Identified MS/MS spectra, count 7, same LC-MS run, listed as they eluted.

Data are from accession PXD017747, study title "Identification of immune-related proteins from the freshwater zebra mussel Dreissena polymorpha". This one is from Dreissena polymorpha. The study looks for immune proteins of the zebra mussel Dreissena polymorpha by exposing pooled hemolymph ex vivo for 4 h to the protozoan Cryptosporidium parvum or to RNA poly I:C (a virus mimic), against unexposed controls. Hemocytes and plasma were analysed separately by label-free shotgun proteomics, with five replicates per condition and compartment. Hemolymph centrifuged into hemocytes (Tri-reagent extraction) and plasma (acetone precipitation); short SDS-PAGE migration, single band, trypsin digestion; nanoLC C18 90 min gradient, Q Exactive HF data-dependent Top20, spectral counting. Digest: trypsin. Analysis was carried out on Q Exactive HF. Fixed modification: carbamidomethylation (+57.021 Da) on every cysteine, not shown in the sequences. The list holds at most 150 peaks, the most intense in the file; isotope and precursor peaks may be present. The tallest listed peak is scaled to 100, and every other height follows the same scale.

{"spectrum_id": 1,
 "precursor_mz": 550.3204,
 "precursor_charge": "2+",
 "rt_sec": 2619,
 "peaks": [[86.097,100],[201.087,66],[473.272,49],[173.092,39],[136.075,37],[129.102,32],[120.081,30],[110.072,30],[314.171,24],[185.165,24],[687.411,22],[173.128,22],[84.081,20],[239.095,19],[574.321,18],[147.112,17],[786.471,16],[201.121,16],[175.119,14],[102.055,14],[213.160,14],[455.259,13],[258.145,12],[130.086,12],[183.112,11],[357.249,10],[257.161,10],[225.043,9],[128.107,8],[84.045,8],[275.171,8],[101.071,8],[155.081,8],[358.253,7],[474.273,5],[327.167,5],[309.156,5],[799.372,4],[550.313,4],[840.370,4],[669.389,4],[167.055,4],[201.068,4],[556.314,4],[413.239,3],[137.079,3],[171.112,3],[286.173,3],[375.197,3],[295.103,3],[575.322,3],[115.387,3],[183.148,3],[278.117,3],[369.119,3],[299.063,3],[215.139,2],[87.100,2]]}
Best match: AEIVLTPTQK
Confidence: 99%
Next best: none close
Bond coverage: 7 of 9 | Order taken from the database: A1-E2, P7-T8
Marked peaks: 84.045 immonium E-H2O; 84.081 immonium K-NH3; 86.097 immonium L/I; 87.100 immonium L/I isotope; 101.071 immonium Q; 102.055 immonium E; 129.102 y1-H2O; 130.086 y1-NH3; 147.112 y1; 173.092 a2; 185.165 internal IV-CO; 201.087 b2; 213.160 internal IV; 215.139 internal LT; 257.161 y2-H2O; 258.145 y2-NH3; 275.171 y2; 286.173 a3; 309.156 internal PTQ-H2O; 314.171 b3; 327.167 internal PTQ; 413.239 b4; 455.259 y4-H2O; 473.272 y4; 474.273 y4 isotope; 556.314 y5-H2O; 574.321 y5; 575.322 y5 isotope; 669.389 y6-H2O; 687.411 y6; 786.471 y7

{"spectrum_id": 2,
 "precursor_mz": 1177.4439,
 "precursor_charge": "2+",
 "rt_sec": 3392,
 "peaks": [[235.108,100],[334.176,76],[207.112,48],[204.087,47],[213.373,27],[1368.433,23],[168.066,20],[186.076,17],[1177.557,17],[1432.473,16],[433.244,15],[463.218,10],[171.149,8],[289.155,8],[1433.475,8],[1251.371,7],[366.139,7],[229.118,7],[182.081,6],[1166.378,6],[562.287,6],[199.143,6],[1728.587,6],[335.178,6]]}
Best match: AYVVESCISDM[+15.9949]HDM[+15.9949]EEEDY
Confidence: 90%
Next best: none close
Bond coverage: 5 of 18 | Order taken from the database: A1-Y2, S6-D18
Marked peaks: 171.149 internal VV-CO; 182.081 y1; 199.143 internal VV; 207.112 a2; 229.118 internal VE; 235.108 b2; 334.176 b3; 335.178 b3 isotope; 433.244 b4; 562.287 b5

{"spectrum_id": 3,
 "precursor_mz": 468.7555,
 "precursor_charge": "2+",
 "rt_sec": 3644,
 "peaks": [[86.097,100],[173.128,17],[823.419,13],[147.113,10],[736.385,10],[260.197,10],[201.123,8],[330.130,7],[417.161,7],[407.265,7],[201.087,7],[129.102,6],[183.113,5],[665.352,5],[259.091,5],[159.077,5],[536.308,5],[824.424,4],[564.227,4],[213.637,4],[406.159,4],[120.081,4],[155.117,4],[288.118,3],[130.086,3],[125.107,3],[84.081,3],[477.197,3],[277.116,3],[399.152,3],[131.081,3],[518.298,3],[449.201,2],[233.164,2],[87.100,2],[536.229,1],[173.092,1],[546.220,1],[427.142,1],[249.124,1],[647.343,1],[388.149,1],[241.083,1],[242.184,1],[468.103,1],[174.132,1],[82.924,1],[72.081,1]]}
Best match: LSAEEFLK
Confidence: 99%
Next best: none close
Bond coverage: 7 of 7 | Order taken from the database: none
Marked peaks: 84.081 immonium K-NH3; 86.097 immonium L/I; 87.100 immonium L/I isotope; 120.081 immonium F; 129.102 y1-H2O; 130.086 y1-NH3; 131.081 internal SA-CO; 147.113 y1; 159.077 internal SA; 173.092 internal AE-CO; 173.128 a2; 174.132 a2 isotope; 183.113 b2-H2O; 201.087 internal AE; 201.123 b2; 241.083 internal EE-H2O; 242.184 y2-H2O; 249.124 internal EF-CO; 259.091 internal EE; 260.197 y2; 277.116 internal EF; 288.118 internal SAE; 330.130 internal AEE; 388.149 internal EEF-H2O; 406.159 internal EEF; 407.265 y3; 417.161 internal SAEE; 477.197 internal AEEF; 518.298 y4-H2O; 536.308 y4; 647.343 y5-H2O; 665.352 y5; 736.385 y6; 823.419 y7; 824.424 y7 isotope

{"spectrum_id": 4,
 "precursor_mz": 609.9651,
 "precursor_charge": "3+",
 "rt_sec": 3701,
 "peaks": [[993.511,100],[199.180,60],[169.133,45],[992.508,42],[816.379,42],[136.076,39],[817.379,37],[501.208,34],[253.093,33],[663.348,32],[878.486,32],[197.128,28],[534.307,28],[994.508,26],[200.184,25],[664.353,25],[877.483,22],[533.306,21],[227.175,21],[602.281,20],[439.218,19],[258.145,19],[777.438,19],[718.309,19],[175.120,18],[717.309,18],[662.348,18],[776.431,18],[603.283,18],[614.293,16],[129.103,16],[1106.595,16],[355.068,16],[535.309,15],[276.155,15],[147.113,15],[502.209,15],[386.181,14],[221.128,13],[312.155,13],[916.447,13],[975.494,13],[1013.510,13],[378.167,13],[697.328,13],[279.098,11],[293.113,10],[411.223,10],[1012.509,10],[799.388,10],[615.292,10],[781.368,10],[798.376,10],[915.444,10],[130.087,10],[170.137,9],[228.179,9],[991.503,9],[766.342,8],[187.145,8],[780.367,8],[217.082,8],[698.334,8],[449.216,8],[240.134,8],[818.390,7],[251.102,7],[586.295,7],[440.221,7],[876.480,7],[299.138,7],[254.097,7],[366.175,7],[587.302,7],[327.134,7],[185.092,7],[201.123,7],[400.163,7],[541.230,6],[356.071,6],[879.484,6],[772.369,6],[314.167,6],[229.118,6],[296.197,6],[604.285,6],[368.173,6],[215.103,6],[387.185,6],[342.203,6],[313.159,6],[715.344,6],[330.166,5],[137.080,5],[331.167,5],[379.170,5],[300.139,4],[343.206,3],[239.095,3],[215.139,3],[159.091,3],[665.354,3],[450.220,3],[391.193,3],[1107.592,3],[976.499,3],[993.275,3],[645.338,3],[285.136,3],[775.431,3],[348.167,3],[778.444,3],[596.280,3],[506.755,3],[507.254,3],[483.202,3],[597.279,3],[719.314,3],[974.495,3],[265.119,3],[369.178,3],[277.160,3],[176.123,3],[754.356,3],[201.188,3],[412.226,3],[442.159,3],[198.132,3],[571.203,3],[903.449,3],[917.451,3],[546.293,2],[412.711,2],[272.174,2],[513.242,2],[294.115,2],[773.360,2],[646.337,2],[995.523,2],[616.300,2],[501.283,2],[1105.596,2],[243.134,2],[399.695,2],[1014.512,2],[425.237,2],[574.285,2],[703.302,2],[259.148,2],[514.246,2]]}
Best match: TFHDITTPVVDYYEK
Confidence: 99%
Next best: none close
Bond coverage: 11 of 14 | Order taken from the database: T1-H3, T7-P8
Marked peaks: 129.103 y1-H2O; 130.087 y1-NH3; 136.076 immonium Y; 137.080 immonium Y isotope; 147.113 y1; 221.128 a2; 258.145 y2-H2O; 259.148 y2-H2O isotope; 276.155 y2; 277.160 y2 isotope; 296.197 internal PVV; 312.155 internal DIT-H2O; 313.159 internal DIT-H2O isotope; 330.166 internal DIT; 366.175 internal HDI; 368.173 b3-H2O; 369.178 b3-H2O isotope; 378.167 internal VDY; 379.170 internal VDY isotope; 386.181 b3; 387.185 b3 isotope; 399.695 b7-H2O 2+; 400.163 internal FHD; 411.223 internal PVVD; 412.226 internal PVVD isotope; 439.218 y3; 440.221 y3 isotope; 442.159 internal DYY; 449.216 y7-H2O 2+; 483.202 b4-H2O; 501.208 b4; 502.209 b4 isotope; 506.755 b9 2+; 507.254 b9 2+ isotope; 513.242 internal FHDI; 541.230 internal VDYY; 571.203 internal DYYE; 574.285 internal PVVDY; 586.295 a5; 596.280 b5-H2O; 602.281 y4; 614.293 b5; 615.292 b5 isotope; 616.300 b5 2nd isotope; 697.328 b6-H2O; 698.334 b6-H2O isotope; 715.344 b6; 717.309 y5; 798.376 b7-H2O; 915.444 y7; 1012.509 b9; 1013.510 b9 isotope; 1014.512 b9 2nd isotope
Apparently also in the isolation window: LLDTLEGTSLR, 2+, precursor 609.34. Ions: 175.120 y1; 227.175 b2; 342.203 b3; 533.306 y5; 662.348 y6; 775.431 y7; 876.480 y8; 991.503 y9

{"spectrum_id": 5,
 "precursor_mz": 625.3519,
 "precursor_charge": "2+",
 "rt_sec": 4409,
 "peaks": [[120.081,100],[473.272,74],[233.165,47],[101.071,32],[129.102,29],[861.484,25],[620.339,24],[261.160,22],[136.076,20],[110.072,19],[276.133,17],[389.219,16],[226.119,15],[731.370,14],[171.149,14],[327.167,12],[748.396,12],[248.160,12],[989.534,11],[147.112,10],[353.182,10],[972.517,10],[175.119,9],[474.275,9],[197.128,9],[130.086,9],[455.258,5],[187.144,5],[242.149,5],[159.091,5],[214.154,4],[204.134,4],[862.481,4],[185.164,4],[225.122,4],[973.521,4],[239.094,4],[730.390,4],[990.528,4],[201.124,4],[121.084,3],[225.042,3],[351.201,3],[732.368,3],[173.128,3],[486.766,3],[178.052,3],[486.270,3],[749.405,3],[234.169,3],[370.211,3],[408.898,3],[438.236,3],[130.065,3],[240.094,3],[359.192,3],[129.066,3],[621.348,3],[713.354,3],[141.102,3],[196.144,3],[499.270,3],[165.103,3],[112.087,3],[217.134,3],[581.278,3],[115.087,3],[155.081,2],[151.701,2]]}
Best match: LFQIQFPQTK
Confidence: 99%
Next best: none close
Bond coverage: 7 of 9 | Order taken from the database: L1-F2, P7-Q8
Marked peaks: 101.071 immonium Q; 120.081 immonium F; 121.084 immonium F isotope; 129.102 y1-H2O; 130.086 y1-NH3; 147.112 y1; 214.154 internal QI-CO; 226.119 internal PQ; 233.165 a2; 234.169 a2 isotope; 242.149 internal QI; 248.160 y2; 261.160 b2; 276.133 internal FQ; 327.167 internal PQT; 359.192 y3-NH3; 389.219 b3; 455.258 y4-H2O; 473.272 y4; 474.275 y4 isotope; 486.270 y8-H2O 2+; 486.766 y8-NH3 2+; 620.339 y5; 730.390 y6-H2O; 731.370 y6-NH3; 732.368 y6-NH3 isotope; 748.396 y6; 749.405 y6 isotope; 861.484 y7; 862.481 y7 isotope; 972.517 y8-NH3; 973.521 y8-NH3 isotope; 989.534 y8

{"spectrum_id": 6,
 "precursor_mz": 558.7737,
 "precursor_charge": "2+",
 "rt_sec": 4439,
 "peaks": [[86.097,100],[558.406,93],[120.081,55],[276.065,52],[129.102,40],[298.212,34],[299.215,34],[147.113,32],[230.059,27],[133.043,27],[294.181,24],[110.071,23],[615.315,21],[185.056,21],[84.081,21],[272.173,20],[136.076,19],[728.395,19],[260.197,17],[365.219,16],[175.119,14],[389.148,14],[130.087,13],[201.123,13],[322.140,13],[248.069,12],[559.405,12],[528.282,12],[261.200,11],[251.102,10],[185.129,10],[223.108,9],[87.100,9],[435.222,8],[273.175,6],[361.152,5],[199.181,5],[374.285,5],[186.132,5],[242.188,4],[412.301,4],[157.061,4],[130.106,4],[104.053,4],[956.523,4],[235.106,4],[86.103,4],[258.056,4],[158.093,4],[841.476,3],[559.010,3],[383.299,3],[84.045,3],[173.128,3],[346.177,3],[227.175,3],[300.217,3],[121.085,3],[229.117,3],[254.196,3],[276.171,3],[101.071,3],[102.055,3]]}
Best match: CDILSYAFK
Confidence: 99%
Next best: none close
Bond coverage: 7 of 8 | Order taken from the database: C1-D2
Marked peaks: 84.081 immonium K-NH3; 86.097 immonium L/I; 87.100 immonium L/I isotope; 120.081 immonium F; 121.085 immonium F isotope; 129.102 y1-H2O; 130.087 y1-NH3; 130.106 y1-H2O isotope; 133.043 a1; 136.076 immonium Y; 147.113 y1; 173.128 internal LS-CO; 199.181 internal IL-CO; 201.123 internal LS; 223.108 internal SY-CO; 227.175 internal IL; 229.117 internal DI; 235.106 internal YA; 248.069 a2; 251.102 internal SY; 258.056 b2-H2O; 276.065 b2; 276.171 y2-H2O; 294.181 y2; 322.140 internal SYA; 361.152 a3; 365.219 y3; 389.148 b3; 435.222 internal LSYA; 528.282 y4; 615.315 y5; 728.395 y6; 841.476 y7

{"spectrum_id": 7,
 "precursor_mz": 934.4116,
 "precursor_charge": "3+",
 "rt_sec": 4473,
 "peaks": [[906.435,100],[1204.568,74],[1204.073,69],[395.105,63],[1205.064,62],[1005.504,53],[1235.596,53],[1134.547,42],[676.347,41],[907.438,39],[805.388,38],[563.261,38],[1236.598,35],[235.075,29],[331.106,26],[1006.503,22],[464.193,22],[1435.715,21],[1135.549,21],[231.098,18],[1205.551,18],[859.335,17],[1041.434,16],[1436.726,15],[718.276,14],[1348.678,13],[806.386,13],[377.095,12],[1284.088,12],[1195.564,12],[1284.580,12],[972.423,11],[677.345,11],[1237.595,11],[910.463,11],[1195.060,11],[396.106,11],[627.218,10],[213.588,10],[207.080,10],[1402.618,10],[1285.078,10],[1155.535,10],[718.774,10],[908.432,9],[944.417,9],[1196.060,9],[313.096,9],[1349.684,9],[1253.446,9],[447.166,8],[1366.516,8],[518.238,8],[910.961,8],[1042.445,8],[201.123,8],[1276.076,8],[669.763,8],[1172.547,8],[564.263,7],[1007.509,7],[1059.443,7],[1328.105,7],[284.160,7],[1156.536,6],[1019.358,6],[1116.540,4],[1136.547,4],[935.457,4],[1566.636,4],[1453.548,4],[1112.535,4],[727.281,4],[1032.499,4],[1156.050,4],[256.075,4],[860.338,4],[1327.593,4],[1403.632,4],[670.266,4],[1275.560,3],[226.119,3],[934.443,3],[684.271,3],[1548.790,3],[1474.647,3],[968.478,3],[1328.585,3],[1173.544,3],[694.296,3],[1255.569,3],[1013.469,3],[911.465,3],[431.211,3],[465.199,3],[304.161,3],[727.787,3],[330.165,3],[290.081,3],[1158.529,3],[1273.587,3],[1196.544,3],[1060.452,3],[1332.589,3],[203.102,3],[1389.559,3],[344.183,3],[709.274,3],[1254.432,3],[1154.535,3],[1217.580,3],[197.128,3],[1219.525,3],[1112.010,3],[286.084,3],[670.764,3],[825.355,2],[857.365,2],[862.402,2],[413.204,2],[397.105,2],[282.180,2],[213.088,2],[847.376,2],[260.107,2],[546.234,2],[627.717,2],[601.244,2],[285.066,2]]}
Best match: M[+15.9949]SCPSCQDRDISITEVTELVCER
Confidence: 99%
Next best: none close
Bond coverage: 18 of 22 | Order taken from the database: C6-D8, R9-D10, E22-R23
Marked peaks: 201.123 internal IS; 203.102 internal TE-CO; 207.080 a2; 213.088 internal TE-H2O; 231.098 internal TE; 235.075 b2; 260.107 internal VC; 290.081 internal CE; 304.161 y2; 330.165 y5-NH3 2+; 331.106 b3-CH4SO; 344.183 internal ITE; 377.095 b3-H2O; 395.105 b3; 396.106 b3 isotope; 431.211 internal SITE; 447.166 y3-NH3; 464.193 y3; 465.199 y3 isotope; 546.234 y4-NH3; 563.261 y4; 564.263 y4 isotope; 627.218 b10 2+; 627.717 b10 2+ isotope; 676.347 y5; 677.345 y5 isotope; 718.276 b12-H2O 2+; 718.774 b12-H2O 2+ isotope; 727.281 b12 2+; 727.787 b12 2+ isotope; 805.388 y6; 806.386 y6 isotope; 906.435 y7; 907.438 y7 isotope; 910.463 y15 2+; 910.961 y15 2+ isotope; 911.465 y15 2+ 2nd isotope; 1005.504 y8; 1006.503 y8 isotope; 1007.509 y8 2nd isotope; 1112.010 y18 2+; 1116.540 y9-H2O; 1134.547 y9; 1135.549 y9 isotope; 1136.547 y9 2nd isotope; 1155.535 y19 2+; 1195.060 y20-H2O 2+; 1195.564 y20-H2O 2+ isotope; 1196.060 y20-H2O 2+ 2nd isotope; 1204.073 y20 2+; 1204.568 y20 2+ isotope; 1205.064 y20 2+ 2nd isotope; 1217.580 y10-H2O; 1235.596 y10; 1236.598 y10 isotope; 1237.595 y10 2nd isotope; 1253.446 b10; 1275.560 y21-NH3 2+; 1284.088 y21 2+; 1284.580 y21 2+ isotope; 1285.078 y21 2+ 2nd isotope; 1327.593 y22 2+; 1328.105 y22 2+ isotope; 1348.678 y11; 1349.684 y11 isotope; 1366.516 b11; 1389.559 b12-CH4SO; 1435.715 y12; 1436.726 y12 isotope; 1453.548 b12; 1548.790 y13; 1566.636 b13